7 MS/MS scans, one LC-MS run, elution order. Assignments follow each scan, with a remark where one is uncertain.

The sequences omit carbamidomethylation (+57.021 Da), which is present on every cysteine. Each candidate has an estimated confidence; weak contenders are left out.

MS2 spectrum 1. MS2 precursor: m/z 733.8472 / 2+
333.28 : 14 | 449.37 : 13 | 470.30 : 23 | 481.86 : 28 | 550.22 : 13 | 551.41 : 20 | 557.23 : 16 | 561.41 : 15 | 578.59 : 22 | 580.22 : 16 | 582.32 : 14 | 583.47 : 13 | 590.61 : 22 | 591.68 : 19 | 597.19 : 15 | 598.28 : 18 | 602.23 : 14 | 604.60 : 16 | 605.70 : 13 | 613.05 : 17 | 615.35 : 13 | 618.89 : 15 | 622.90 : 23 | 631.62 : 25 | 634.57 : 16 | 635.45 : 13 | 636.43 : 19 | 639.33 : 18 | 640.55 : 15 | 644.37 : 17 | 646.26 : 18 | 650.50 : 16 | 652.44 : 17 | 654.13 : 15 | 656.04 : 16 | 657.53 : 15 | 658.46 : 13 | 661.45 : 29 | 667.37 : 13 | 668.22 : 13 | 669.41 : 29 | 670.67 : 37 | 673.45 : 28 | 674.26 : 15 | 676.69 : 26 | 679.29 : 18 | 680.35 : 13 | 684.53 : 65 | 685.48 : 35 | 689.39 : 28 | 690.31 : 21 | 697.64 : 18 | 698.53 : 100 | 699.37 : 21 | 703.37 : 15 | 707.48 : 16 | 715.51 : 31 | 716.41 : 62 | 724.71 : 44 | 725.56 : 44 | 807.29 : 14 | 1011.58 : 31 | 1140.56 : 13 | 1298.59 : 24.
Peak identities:
ion	m/z
y13++	698.53
parent-H2O++	724.71
y9	1011.58
y12	1298.59
y4	470.30
y5-H2O	551.41
y3	333.28
y10	1140.56
Match: APGTEGQ[Deamidated]QQVHGEK
Confidence in the match: very weak, 15%
Close rivals: APGTEGQQ[Deamidated]QVHGEK, very weak, 15%; something else, moderate, 70%
Too few site-determining ions to place the modification firmly.

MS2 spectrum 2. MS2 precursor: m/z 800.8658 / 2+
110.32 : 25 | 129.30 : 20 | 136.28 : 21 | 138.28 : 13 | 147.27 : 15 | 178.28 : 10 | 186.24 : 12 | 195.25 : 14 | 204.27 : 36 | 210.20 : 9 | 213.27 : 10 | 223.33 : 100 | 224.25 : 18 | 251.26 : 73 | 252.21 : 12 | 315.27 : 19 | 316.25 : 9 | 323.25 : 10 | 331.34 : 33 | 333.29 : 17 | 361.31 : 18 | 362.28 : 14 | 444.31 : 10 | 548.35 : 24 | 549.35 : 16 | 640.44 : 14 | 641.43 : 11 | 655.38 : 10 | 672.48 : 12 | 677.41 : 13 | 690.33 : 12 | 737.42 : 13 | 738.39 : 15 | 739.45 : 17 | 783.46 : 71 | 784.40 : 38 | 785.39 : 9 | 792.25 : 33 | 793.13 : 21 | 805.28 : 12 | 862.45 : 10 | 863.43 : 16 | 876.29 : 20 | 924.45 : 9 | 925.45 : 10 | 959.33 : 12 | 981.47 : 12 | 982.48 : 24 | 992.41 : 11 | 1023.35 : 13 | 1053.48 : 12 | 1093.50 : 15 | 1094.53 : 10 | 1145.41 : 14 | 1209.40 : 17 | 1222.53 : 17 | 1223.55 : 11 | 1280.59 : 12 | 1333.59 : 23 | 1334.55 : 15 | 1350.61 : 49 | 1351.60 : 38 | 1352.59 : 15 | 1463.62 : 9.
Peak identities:
ion	m/z
a2	223.33
b2	251.26
y11	1350.61
y11 isotope	1351.60
y2	204.27
parent-H2O++	792.25
y5	548.35
y11-NH3	1333.59
y3-H2O	315.27
b3-H2O	361.31
y3	333.29
y10	1222.53
y7	863.43
y1	147.27
b6	738.39
y11-NH3 isotope	1334.55
y9	1093.50
y6	677.41
b8	1053.48
y2-H2O	186.24
y8	992.41
y10 isotope	1223.55
y9 isotope	1094.53
y4-NH3	444.31
y12	1463.62
b7	924.45
Match: HIQETEWQ[Deamidated]SQEGK
Confidence in the match: moderate, 80%
Close rivals: HIQETEWQSQ[Deamidated]EGK, very weak, 15%
Too few site-determining ions to place the modification firmly.
Protein's organism: Homo sapiens

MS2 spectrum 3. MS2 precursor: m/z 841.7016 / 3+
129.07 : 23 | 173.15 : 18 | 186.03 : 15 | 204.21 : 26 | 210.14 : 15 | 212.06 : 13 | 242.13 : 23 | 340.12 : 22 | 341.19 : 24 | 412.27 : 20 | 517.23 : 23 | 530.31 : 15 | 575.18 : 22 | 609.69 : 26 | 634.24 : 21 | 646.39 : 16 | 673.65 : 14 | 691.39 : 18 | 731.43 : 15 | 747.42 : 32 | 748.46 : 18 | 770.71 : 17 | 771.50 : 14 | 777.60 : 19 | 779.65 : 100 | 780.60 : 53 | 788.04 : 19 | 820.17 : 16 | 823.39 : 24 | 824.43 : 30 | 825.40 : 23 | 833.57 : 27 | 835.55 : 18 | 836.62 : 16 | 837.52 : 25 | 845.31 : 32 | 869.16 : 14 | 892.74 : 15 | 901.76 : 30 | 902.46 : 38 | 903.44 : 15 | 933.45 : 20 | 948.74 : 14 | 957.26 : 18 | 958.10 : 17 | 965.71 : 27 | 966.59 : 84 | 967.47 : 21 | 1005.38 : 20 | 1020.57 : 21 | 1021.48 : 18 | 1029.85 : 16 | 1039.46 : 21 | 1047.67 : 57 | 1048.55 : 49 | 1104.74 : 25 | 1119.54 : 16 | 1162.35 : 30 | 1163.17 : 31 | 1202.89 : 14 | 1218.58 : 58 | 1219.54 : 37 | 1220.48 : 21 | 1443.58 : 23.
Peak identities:
ion	m/z
y14++	779.65
y17++	966.59
y11	1218.58
y18++	1047.67
y11 isotope	1219.54
y7	747.42
y16++	901.76
y20++	1162.35
y2	204.21
y11++	609.69
y15++	837.52
y5	517.23
b5-NH3	575.18
y9	1020.57
b4-NH3	412.27
y8	933.45
a2	173.15
y7 isotope	748.46
y6	646.39
y13++	731.43
Match: EANNYEEDPN[Deamidated]KPTSWTENQAGK
Confidence in the match: moderate, 70%
Close rivals: EANN[Deamidated]YEEDPNKPTSWTENQAGK, very weak, 15%; EAN[Deamidated]NYEEDPNKPTSWTENQAGK, very weak, 10%
Too few site-determining ions to place the modification firmly.
Protein's organism: Homo sapiens

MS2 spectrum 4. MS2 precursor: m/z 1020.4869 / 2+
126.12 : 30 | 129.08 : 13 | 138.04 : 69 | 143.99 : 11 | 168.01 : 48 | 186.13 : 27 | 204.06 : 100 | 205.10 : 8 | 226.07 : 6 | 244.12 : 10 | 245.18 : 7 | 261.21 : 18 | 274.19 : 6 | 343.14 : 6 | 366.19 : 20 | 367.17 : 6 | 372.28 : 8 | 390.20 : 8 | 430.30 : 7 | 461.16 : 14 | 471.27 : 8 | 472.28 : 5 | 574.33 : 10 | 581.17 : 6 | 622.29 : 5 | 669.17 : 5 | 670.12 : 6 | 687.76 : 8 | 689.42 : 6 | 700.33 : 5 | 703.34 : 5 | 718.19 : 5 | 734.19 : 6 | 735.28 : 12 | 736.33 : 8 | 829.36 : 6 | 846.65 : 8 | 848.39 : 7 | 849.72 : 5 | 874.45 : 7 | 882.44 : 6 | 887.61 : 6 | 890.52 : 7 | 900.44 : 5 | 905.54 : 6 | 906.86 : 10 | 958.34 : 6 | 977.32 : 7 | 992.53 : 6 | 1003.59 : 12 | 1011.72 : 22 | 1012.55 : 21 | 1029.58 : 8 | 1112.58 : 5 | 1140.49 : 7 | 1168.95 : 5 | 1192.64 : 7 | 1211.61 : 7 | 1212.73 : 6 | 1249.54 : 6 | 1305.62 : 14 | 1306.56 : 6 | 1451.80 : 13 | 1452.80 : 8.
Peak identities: nothing assigned
Match: not identified

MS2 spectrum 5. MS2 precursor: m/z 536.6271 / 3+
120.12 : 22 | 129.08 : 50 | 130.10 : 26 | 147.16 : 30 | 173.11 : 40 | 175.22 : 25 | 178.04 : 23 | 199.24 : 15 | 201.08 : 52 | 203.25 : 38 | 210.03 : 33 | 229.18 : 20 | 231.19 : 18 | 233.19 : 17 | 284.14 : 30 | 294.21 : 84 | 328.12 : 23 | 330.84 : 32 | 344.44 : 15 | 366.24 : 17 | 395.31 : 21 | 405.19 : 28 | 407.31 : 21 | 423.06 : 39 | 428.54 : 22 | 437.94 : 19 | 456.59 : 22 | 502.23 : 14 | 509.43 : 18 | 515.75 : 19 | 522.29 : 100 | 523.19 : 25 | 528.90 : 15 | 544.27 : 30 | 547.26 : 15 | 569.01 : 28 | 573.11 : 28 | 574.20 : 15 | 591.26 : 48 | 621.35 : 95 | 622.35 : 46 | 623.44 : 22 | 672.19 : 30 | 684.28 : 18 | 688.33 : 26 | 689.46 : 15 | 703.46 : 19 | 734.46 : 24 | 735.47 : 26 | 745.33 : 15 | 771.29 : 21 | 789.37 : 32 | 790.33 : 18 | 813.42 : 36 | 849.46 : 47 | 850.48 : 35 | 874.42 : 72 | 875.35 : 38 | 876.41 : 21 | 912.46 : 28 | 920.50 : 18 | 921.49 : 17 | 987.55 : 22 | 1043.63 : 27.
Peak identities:
ion	m/z
y4	522.29
y5	621.35
y2	294.21
b8	874.42
y1-H2O	129.08
b5	591.26
y7	849.46
y5 isotope	622.35
y3	423.06
b8 isotope	875.35
b10++	544.27
y1	147.16
y3-H2O	405.19
b6	688.33
y4 isotope	523.19
y6	734.46
immonium F	120.12
b9	987.55
y12++	703.46
b8++	437.94
y8	920.50
y9++	509.43
b6 isotope	689.46
Match: TTKPYPADIVVQ[Deamidated]FK
Confidence in the match: very strong, 99%
Close rivals: none
Cleavages seen: 10 of 13; Protein's organism: Homo sapiens

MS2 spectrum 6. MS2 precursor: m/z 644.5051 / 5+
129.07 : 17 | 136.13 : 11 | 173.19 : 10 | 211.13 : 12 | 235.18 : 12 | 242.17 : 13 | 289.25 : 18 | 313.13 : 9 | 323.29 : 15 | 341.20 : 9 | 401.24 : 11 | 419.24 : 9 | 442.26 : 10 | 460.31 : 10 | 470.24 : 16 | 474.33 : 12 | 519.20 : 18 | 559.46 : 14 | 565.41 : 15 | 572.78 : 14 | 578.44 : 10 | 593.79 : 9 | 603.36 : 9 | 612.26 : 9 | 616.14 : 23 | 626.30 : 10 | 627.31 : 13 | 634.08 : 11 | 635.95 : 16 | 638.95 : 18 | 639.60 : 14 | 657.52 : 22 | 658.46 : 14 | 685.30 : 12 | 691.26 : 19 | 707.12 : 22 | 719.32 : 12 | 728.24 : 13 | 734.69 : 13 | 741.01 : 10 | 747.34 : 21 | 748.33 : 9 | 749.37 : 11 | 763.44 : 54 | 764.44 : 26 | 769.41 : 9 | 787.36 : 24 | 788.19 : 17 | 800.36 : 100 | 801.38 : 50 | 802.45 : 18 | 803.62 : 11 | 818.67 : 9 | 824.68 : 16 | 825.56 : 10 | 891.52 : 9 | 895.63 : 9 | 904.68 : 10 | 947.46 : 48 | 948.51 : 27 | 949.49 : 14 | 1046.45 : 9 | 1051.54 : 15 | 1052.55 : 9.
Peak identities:
ion	m/z
y7	763.44
y7 isotope	764.44
y12++	707.12
y11++	657.52
y5	565.41
y9	1051.54
immonium Y	136.13
y8	891.52
y9 isotope	1052.55
Match: CPCASGLLCQ[Deamidated]PHSHSLVYVCKPTFVGSR
Confidence in the match: very weak, 25%
Close rivals: CPCASGLLCQPHSHSLVYVCKPTFVGSR as its M+1 isotope, very weak, 5%; something else, moderate, 70%
Either deamidation, or the instrument picked a heavier isotope.

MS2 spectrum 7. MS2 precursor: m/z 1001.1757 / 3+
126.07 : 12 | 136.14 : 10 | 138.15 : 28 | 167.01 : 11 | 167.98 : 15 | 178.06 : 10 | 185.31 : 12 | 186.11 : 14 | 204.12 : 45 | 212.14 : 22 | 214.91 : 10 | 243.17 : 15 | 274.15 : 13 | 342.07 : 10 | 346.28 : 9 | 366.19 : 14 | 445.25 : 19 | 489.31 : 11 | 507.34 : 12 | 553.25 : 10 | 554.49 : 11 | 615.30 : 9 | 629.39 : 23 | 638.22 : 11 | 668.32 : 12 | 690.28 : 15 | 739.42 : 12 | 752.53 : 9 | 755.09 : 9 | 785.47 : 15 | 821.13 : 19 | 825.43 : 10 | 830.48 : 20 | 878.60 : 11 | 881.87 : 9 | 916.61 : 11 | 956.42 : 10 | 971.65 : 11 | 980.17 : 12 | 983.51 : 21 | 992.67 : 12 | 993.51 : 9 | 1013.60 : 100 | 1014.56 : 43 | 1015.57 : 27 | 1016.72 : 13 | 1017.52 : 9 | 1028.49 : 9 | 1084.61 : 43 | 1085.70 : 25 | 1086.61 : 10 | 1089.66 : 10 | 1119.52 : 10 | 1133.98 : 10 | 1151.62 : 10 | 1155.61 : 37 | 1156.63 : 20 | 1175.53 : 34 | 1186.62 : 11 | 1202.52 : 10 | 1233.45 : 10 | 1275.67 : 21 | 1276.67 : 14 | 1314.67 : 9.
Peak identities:
ion	m/z
y10	1013.60
y10 isotope	1014.56
y11	1084.61
y12	1155.61
y11 isotope	1085.70
y6	629.39
y12 isotope	1156.63
y4	445.25
y10++	507.34
b4	489.31
y9	916.61
y23++	1151.62
immonium Y	136.14
b11	1202.52
y3	346.28
y26++	1314.67
b14++	752.53
Match: YNPNPDQ[Deamidated]SVSVTVTTNQAAPSSIALVQAK
Confidence in the match: moderate, 65%
Close rivals: YN[Deamidated]PNPDQSVSVTVTTNQAAPSSIALVQAK, very weak, 10%; YNPN[Deamidated]PDQSVSVTVTTNQAAPSSIALVQAK, very weak, 5%; something else, very weak, 20%
Too few site-determining ions to place the modification firmly.
Protein's organism: Homo sapiens

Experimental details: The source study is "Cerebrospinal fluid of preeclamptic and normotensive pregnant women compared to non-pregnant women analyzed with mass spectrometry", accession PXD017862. The sample was taken from Homo sapiens. CSF (1 mL) taken before anesthetic administration, centrifuged within one hour, stored at -80 °C; label-free LC-MS/MS on an Orbitrap Fusion Lumos. Sample details: material: cerebrospinal fluid. Peptides were generated by digestion with trypsin. MS instrument: Orbitrap Fusion Lumos | fragmentation: HCD. Expect fragment mass errors of up to 0.5 m/z.